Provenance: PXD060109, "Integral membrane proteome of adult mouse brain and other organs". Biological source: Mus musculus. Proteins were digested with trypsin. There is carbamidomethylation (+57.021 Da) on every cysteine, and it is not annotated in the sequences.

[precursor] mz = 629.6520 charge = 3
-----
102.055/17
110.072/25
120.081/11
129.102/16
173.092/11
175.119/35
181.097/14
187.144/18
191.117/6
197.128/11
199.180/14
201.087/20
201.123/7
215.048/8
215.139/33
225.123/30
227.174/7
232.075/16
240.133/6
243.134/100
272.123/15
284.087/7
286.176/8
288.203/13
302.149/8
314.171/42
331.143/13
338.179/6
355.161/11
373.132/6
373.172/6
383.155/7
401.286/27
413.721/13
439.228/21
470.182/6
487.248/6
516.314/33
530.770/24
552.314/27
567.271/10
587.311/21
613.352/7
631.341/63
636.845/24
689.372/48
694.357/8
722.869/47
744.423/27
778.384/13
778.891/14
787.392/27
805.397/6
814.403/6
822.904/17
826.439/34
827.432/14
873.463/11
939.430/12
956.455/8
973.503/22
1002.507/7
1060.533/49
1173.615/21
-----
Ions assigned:
* 175.119 = y1
* 338.179 = y2
* 439.228 = y3
* 552.314 = y4
* 689.372 = y5
* 826.439 = y6
* 413.721 = y6^2
* 973.503 = y7
* 487.248 = y7^2
* 1060.533 = y8
* 530.770 = y8^2
* 1173.615 = y9
* 587.311 = y9^2
* 636.845 = y10^2
* 694.357 = y11^2
* 722.869 = y12^2
* 787.392 = y13^2
* 822.904 = y14^2
* 243.134 = b2
* 314.171 = b3
* 778.384 = y13-18^2
* 814.403 = y14-17^2
* 225.123 = b2-18
* 102.055 = a1
* 215.139 = a2
* 286.176 = a3
* 173.092 = AE-28 internal
* 201.087 = AE internal
* 201.123 = LS internal
* 272.123 = GDV internal
* 373.132 = AEGD internal
* 110.072 = imm(H)
* 120.081 = imm(F)
* 778.891 = y13-18^2 isotope
Ranking:
1. [+27.9949]-TLAEGDVLSFHHITYR (confidence 85%)
PTMs: formylation on the N-terminus
Monoisotopic mass: 1885.9323 Da
Mass error: +1.0 ppm
Share of listed intensity explained: 66%
Cleavages seen: 14 of 15
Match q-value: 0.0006
Protein: Broad substrate specificity ATP-binding cassette transporter ABCG2 (Abcg2, Q7TMS5)
Residues: 30-45
Protein's organism: Mus musculus
Stretches of unproven order: T1-L2